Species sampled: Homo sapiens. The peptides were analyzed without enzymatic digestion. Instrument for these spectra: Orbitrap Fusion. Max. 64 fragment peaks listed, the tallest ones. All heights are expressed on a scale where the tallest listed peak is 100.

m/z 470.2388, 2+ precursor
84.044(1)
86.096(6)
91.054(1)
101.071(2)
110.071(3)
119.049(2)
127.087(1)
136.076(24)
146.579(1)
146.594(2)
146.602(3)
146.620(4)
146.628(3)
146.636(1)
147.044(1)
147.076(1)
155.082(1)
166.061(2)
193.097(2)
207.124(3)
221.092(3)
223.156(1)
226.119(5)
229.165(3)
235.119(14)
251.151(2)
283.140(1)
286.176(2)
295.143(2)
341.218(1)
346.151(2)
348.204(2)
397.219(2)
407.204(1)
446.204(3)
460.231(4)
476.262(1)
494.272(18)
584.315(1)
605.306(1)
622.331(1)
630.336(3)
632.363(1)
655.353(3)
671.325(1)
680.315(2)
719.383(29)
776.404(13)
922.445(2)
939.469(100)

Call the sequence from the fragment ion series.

The neutral mass of the precursor (m/z 470.2388, 2+) is 938.463 Da.

From a start of water plus a proton (19.018), the y ions read from the C-terminal end:
y? 147.076: +128.058 = perhaps Q, or A + G (order unknown)
y? 397.219: +250.143 = perhaps H + L/I (order unknown)
y? 494.272: +97.053 = P
y? 622.331: +128.059 = Q
y? 719.383: +97.052 = P
y? 776.404: +57.021 = G
What remains between the final y ion and the whole peptide (MH+)? 163.07 = Y

b series from the N-terminal end, starting value H+ (1.007):
b2 221.092: +220.085 = perhaps G + Y (order unknown)
b4 446.204: +225.112 = perhaps P + Q (order unknown)
b6 680.315: +234.111 = perhaps A + Y, or F + S, or H + P (order unknown)
The whole peptide (MH+ - H2O) lies 241.14 above the last b ion, matching perhaps L/I + Q (order unknown)

b 680.315 plus y 397.219 differs from the neutral mass plus two protons by 137.06 = H
b 680.315 plus y 147.076 differs from the neutral mass plus two protons by 113.09 = L/I

That gives YGPQPHL{128.058}; these steps do not settle the rest. Any L could be I.

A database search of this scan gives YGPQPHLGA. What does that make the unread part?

GA accounts for the 128.058 gap (calc. 128.059).
Calculated mass 938.461 Da; observed 938.463 Da.

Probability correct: 99%
Explained peaks: imm(Q-17) = 84.044, imm(L/I) = 86.096, imm(Q) = 101.071, imm(H) = 110.071, imm(Y) = 136.076, y2 = 147.076, a2 = 193.097, b2 = 221.092, internal GPQ = 283.140, internal PHL = 348.204, y4 = 397.219, b4 = 446.204, internal PQPH = 460.231, internal QPHL = 476.262, y5 = 494.272, y6-17 = 605.306, y6 = 622.331, internal PQPHLG = 630.336, b6 = 680.315, y7 = 719.383, y8 = 776.404, p = 939.469